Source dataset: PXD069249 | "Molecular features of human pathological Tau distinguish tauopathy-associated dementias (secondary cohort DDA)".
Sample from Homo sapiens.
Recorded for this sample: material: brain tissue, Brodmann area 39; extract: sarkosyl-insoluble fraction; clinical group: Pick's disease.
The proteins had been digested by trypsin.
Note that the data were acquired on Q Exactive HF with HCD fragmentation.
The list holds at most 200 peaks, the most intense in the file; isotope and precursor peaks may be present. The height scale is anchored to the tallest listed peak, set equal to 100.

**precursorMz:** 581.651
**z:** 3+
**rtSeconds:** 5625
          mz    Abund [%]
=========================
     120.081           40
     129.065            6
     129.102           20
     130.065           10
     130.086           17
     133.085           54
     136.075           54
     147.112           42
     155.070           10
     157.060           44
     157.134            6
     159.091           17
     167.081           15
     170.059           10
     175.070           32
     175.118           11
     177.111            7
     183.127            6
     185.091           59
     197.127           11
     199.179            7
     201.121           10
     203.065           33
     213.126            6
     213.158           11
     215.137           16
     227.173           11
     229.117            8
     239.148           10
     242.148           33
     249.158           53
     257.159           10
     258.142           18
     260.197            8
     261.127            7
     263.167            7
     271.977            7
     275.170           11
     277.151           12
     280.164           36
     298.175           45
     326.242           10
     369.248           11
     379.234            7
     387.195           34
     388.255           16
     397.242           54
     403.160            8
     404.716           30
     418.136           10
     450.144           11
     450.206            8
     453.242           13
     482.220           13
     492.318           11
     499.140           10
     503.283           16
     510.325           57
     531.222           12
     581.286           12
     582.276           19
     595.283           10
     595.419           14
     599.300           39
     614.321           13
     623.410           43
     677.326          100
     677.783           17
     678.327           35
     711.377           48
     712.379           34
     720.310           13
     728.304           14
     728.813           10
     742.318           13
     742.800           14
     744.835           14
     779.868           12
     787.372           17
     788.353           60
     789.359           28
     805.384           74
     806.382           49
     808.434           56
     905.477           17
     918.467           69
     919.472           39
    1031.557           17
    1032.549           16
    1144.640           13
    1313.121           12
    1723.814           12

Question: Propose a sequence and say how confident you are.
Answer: SDPSIVLLLQC(+71.04)DIQK - 99%

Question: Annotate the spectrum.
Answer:
- 147.11: y1
- 275.17: y2
- 388.26: y3
- 503.28: y4
- 677.33: y5
- 805.38: y6
- 918.47: y7
- 1031.56: y8
- 1144.64: y9
- 203.07: b2
- 599.30: b6
- 129.10: y1-H2O
- 130.09: y1-NH3
- 257.16: y2-H2O
- 258.14: y2-NH3
- 787.37: y6-H2O
- 788.35: y6-NH3
- 482.22: b5-H2O
- 175.07: a2
- 280.16: int(PSI-H2O)
- 298.18: int(PSI)
- 326.24: int(IVL)
- 397.24: int(PSIV)
- 403.16: int(C(+71.04)DI)
- 418.14: int(QC(+71.04)D)
- 510.33: int(PSIVL)
- 531.22: int(LQC(+71.04)D)
- 623.41: int(PSIVLL)
- 678.33: y5 iso1
- 789.36: y6-NH3 iso1
- 806.38: y6 iso1
- 919.47: y7 iso1

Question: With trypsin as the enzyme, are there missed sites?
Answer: The peptide contains none.

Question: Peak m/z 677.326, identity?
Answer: m/z 677.326, ion y5, the last 5 residues (CDIQK), charge 1+.

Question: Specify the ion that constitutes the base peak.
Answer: That peak, m/z 677.326, is y5: the last 5 residues (CDIQK), charge 1+.

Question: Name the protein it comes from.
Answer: Visinin-like protein 1 (VSNL1, P62760), residues 177 to 191.